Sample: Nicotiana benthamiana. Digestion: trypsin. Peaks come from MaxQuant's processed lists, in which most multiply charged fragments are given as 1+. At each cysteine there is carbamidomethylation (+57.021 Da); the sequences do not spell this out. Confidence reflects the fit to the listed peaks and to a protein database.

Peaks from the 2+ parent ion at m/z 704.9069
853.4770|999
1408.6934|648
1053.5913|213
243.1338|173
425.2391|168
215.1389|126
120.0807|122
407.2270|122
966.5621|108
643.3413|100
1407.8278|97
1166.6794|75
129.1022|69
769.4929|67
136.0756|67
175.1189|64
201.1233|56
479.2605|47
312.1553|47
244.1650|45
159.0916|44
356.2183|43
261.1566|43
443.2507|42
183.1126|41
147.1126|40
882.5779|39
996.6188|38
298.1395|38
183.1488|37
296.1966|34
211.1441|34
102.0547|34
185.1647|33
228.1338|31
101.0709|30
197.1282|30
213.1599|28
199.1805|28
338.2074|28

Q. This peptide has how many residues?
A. Residues: 12.

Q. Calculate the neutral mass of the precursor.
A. Result 1407.799 Da; calc: (m/z − 1.00728) × 2.

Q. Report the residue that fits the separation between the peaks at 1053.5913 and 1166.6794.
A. The gap equals 113.0881 and corresponds to leucine or isoleucine (L/I), which has a residue mass of 113.0841.

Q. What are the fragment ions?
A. 175.12 -> y1+; 643.34 -> y5+; 853.48 -> y7+; 966.56 -> y8+; 1053.59 -> y9+; 1166.68 -> y10+; 243.13 -> b2+; 356.22 -> b3+; 443.25 -> b4+; 338.21 -> b3-H2O+; 425.24 -> b4-H2O+; 102.05 -> a1+; 215.14 -> a2+; 183.11 -> internal LS-H2O; 183.15 -> internal LP-CO; 201.12 -> internal LS; 211.14 -> internal LP

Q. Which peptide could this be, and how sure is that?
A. ELLSLPLPELER (firm, 99%)